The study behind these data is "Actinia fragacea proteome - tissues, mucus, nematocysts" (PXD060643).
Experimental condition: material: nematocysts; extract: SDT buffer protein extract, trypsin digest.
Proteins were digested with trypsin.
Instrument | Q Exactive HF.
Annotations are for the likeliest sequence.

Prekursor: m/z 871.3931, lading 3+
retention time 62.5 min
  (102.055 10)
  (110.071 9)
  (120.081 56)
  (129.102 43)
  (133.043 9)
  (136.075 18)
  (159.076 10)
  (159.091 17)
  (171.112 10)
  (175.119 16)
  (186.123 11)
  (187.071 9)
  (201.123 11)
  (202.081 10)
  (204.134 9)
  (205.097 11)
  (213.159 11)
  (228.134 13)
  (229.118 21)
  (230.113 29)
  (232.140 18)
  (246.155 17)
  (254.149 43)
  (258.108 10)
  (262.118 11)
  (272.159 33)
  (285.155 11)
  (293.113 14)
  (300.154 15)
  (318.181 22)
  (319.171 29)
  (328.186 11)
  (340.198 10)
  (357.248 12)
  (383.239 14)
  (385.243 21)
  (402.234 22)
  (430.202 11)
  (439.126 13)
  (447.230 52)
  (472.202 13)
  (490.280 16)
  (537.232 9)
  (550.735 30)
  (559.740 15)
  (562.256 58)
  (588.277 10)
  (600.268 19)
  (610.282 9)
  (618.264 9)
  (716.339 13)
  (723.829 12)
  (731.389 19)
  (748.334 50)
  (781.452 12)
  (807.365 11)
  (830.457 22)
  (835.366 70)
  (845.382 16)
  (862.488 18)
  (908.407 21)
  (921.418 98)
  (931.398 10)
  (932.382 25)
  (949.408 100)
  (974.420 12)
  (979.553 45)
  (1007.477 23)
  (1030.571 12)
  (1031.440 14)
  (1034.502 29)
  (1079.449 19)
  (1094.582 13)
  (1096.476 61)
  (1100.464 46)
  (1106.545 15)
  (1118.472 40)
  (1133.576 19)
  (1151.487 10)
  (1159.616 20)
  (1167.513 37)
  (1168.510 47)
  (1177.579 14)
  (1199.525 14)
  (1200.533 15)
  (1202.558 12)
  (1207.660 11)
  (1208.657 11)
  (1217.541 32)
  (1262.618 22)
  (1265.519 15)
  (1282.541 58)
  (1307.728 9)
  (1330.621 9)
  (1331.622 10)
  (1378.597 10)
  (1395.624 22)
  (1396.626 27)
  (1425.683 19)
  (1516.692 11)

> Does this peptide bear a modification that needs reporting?
No, none.

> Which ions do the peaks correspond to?
102.055 immonium E, 120.081 immonium F, 159.076 internal-EG-28, 159.091 immonium W, 175.119 y1, 187.071 internal-EG, 201.123 internal-LD-28, 202.081 internal-NS, 213.159 internal-VL, 229.118 internal-LD, 230.113 internal-QE-28, 232.140 y2, 258.108 internal-QE, 262.118 internal-FN, 300.154 internal-LDA, 319.171 y3, 328.186 internal-VLD, 430.202 y4-17, 447.230 y4, 550.735 b10-18(2+), 559.740 b10(2+), 562.256 y5, 588.277 b5, 600.268 b11-18(2+), 716.339 b6, 748.334 y6, 835.366 y7, 845.382 b7, 931.398 y8-18, 932.382 y8-17, 949.408 y8, 974.420 b8, 1031.440 b9, 1079.449 y9-17, 1096.476 y9, 1100.464 b10-18, 1118.472 b10, 1167.513 y10, 1168.510 y21-17(2+), 1199.525 b11-18, 1200.533 b11-18 isotope, 1217.541 b11, 1265.519 y11-17, 1282.541 y11, 1330.621 b12, 1331.622 b12 isotope, 1378.597 y12-17, 1395.624 y12, 1396.626 y12 isotope, 1516.692 b14

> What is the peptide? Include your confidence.
- KMAQEQEEGSVLDAFNSWDQSGR (prob. 99%)
Likely also present: SFGSWAVVTGC(cam)TDGIGK (2+), giving 204.134 y2, 807.365 y8, 908.407 y9, 1007.477 y10, 1106.545 y11, 1177.579 y12